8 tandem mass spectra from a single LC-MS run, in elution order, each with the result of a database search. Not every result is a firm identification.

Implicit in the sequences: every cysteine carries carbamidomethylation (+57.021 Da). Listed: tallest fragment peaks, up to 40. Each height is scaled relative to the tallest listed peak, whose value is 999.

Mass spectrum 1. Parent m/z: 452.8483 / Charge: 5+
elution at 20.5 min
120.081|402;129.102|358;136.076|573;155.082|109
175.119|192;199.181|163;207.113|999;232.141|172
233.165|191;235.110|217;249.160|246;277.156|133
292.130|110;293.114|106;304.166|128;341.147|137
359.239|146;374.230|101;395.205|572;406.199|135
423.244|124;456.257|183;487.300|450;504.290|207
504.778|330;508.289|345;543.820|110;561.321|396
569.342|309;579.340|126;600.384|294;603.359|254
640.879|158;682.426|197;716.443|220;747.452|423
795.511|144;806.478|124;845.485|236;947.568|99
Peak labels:
175.119	y1 +R
232.141	y2 +G
395.205	y3 +Y
508.289	y4 +L
947.568	b8
640.879	b11++ +PHV
199.181	a2
341.147	int(PNE)
136.076	imm(Y)
Rank 1: LIHLNKIDPHVPNEMLYGR selected as M+1 (prob. 90%)
Cleavages seen: 6 of 18

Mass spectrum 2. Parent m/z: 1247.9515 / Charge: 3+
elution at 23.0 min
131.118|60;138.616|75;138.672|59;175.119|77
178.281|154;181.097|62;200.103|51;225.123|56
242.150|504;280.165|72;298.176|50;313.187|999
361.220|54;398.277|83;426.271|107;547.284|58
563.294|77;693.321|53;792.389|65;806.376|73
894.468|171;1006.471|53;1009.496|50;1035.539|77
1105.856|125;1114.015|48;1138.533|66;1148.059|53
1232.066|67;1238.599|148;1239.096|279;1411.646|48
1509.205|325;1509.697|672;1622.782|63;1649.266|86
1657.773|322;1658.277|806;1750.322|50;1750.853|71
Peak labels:
175.119	y1 +R
361.220	y3 +SV
547.284	y5 +GE
894.468	y8 +YAL
1009.496	y9 +D
1138.533	y10 +E
1622.782	y14
1509.205	y27++
1657.773	y30++ +PTV
242.150	b2 +IQ
313.187	b3 +A
426.271	b4 +L
1649.266	y30-NH3++
225.123	b2-NH3
398.277	a4
200.103	int(QA)
280.165	int(PTV-H2O)
298.176	int(PTV)
693.321	int(PVTEEH)
1509.697	y27++ M+1
1658.277	y30++ M+1
Rank 1: IQALPTVPVTEEHVGSGLECPVCKEDYALGESVR selected as M+2 (prob. 90%)
Cleavages seen: 11 of 33

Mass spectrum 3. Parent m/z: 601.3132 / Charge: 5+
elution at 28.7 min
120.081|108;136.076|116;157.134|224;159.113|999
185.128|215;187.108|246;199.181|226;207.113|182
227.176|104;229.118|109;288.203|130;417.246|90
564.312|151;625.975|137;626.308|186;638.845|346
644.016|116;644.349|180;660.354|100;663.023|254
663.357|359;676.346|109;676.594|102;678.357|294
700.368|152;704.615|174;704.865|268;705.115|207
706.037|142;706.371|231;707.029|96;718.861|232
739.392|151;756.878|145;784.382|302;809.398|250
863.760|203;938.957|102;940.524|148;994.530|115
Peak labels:
288.203	y2 +IR
417.246	y3 +E
564.312	y4 +F
678.357	y5 +N
809.398	y6 +M
756.878	y12++
625.975	y15+++ +PEH
863.760	y21+++
187.108	b2 +SV
660.354	y5-H2O
159.113	a2
676.346	int(PEHPSK)
120.081	imm(F)
136.076	imm(Y)
626.308	y15+++ M+1
Rank 1: SVLLDEILKDPEHPSKDYIMNFEIR selected as M+1 (prob. 90%)
Cleavages seen: 9 of 24

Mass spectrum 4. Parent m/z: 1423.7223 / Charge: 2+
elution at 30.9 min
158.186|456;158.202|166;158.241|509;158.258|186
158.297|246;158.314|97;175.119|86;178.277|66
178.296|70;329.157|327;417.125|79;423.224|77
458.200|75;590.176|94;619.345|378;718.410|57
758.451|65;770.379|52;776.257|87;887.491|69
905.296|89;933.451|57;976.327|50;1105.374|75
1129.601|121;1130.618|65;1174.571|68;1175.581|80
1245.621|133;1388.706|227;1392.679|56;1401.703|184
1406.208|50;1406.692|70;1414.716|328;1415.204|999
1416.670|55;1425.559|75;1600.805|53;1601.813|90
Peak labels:
175.119	y1 +R
758.451	y7
887.491	y8 +E
1129.601	y10 +LE
1600.805	y15
329.157	b3 +RGD
458.200	b4 +E
933.451	b8
1174.571	b10 +LQ
1245.621	b11 +A
1414.716	precursor-NH3++
1175.581	b10 M+1
1601.813	y15 M+1
Rank 1: RGDESQFLLQAPGSTELEELTAQVAR selected as M+1 (prob. 90%)
Cleavages seen: 9 of 25

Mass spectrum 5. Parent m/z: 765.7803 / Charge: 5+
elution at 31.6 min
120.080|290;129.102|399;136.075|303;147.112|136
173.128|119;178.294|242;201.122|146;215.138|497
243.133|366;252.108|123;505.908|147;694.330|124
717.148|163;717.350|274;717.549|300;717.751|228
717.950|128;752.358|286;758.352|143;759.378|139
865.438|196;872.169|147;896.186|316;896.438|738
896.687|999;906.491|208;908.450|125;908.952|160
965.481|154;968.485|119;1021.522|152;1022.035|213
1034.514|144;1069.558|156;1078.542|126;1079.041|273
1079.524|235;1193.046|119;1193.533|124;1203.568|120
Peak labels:
147.112	y1 +K
906.491	y9
1069.558	y10 +Y
968.485	y17++
717.148	y30^5
243.133	b2 +LE
129.102	y1-H2O
215.138	a2
120.080	imm(F)
136.075	imm(Y)
717.350	y30^5 M+1
717.549	y30^5 M+2
717.751	y30^5 M+3
Rank 1: LEPFCTQRPYTVHQMFYEALDKYGNLSALGFK selected as M+1 (prob. 60%)

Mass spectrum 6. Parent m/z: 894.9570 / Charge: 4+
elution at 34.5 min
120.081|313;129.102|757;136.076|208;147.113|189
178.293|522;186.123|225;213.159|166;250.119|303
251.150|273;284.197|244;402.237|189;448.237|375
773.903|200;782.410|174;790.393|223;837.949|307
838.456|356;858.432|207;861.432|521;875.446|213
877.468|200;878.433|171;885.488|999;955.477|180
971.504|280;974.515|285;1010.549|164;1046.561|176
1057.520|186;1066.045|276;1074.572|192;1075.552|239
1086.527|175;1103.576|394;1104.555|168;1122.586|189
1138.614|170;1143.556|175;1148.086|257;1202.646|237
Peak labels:
147.113	y1 +K
790.393	y6
861.432	y7 +A
974.515	y8 +I
1103.576	y9 +E
858.432	b8
971.504	b9 +L
1066.045	b18++
1122.586	b19++ +L
782.410	b20+++ +T
129.102	y1-H2O
1086.527	y9-NH3
1057.520	b18-NH3++
284.197	int(GLI)
120.081	imm(F)
136.076	imm(Y)
Rank 1: KTVEDLDGLIQQIYRDQDLTQEIAMEHFVK selected as M+1 (prob. 90%)
Cleavages seen: 10 of 29

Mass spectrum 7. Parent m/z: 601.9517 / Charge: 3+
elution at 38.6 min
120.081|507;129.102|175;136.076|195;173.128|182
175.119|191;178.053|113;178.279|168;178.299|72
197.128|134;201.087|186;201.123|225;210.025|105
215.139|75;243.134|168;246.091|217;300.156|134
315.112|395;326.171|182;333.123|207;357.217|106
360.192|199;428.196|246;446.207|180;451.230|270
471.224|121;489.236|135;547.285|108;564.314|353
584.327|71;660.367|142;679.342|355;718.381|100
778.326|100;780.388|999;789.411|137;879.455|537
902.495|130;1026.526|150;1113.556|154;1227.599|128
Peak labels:
175.119	y1 +R
451.230	y3 +FE
564.314	y4 +I
679.342	y5 +D
780.388	y6 +T
879.455	y7 +V
1026.526	y8 +F
1113.556	y9 +S
1227.599	y10 +N
246.091	b2 +[+43.0058]-AM
333.123	b3 +S
446.207	b4 +I
778.326	b7 +MNS
547.285	y4-NH3
315.112	b3-H2O
428.196	b4-H2O
173.128	int(SI-CO)
201.123	int(SI)
120.081	imm(F)
Rank 1: [+43.0058]-AMSIMNSFVTDIFER (prob. 85%)
Cleavages seen: 12 of 14

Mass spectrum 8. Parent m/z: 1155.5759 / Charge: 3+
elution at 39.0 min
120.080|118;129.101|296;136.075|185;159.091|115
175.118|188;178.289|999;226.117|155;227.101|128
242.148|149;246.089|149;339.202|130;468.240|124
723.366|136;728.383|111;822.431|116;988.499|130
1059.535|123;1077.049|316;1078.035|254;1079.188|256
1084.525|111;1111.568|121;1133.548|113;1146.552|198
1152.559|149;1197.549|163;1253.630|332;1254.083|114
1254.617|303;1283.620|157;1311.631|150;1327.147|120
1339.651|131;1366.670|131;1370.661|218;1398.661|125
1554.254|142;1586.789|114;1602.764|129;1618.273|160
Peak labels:
723.366	y6
822.431	y7 +V
1152.559	y10 +CAV
1370.661	y12 +AF
129.101	y1-H2O
1311.631	y24-NH3++
1554.254	y28-NH3++
120.080	imm(F)
136.075	imm(Y)
Rank 1: VQLDLKETVTTGN[+0.9840]VMGPYFAFCAVVDGIQYK (prob. 40%); VQ[+0.9840]LDLKETVTTGNVMGPYFAFCAVVDGIQYK (prob. 15%)

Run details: The material is from Mus musculus. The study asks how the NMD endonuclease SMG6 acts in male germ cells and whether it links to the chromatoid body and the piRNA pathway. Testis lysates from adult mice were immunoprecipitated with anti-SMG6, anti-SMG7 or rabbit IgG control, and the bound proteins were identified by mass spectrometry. The sample: material: chromatoid body from testis; genotype: Smg6 germ-cell conditional knockout (Ngn3-Cre); extract: DDX4 immunoprecipitation (chromatoid body isolation). Protein cleavage by trypsin. Spectra were recorded on LTQ Orbitrap Elite using HCD fragmentation.